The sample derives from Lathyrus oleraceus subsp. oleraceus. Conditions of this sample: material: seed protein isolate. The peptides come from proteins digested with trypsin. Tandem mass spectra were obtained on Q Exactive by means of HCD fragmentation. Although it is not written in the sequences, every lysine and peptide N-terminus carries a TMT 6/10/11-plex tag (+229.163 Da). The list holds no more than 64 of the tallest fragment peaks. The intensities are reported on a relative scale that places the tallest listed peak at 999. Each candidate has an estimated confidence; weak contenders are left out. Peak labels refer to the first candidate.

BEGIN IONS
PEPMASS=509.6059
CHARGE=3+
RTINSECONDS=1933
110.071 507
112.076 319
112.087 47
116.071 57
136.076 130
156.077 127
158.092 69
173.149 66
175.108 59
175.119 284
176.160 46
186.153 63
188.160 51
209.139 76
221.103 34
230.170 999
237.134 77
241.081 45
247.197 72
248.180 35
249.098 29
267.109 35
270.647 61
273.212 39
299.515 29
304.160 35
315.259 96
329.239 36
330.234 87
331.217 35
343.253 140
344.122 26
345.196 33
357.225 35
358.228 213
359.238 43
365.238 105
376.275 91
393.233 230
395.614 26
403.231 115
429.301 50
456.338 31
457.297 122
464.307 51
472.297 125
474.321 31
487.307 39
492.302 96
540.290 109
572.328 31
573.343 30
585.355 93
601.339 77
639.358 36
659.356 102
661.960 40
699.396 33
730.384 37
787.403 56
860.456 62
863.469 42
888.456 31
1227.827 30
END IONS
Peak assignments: 110.071 -> Imm-H; 112.087 -> Imm-R-NH3; 158.092 -> y(1)-NH3; 175.119 -> y(1); 230.170 -> whole tag; 270.647 -> y(4)++; 304.160 -> y(2); 315.259 -> a(1); 343.253 -> b(1); 403.231 -> y(3); 472.297 -> b(2); 540.290 -> y(4); 573.343 -> a(3); 601.339 -> b(3); 639.358 -> y(5); 730.384 -> b(4); 787.403 -> b(5); 860.456 -> a(6); 888.456 -> b(6)
Proposed peptides: {"LEEEGTVHVER": "confident"}
Modified residues: only the fixed ones | Theoretical neutral mass: 1525.7939 Da | Precursor error: +1.3 ppm | Intensity explained: 48% | Bonds covered: 10 of 10 | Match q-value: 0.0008 | Protein match: Late embryogenesis abundant protein ECP63-like domain-containing protein (KIW84_031478, A0A9D4XRX4) | Position in protein: 411-421 | Observed mass: 1525.796 Da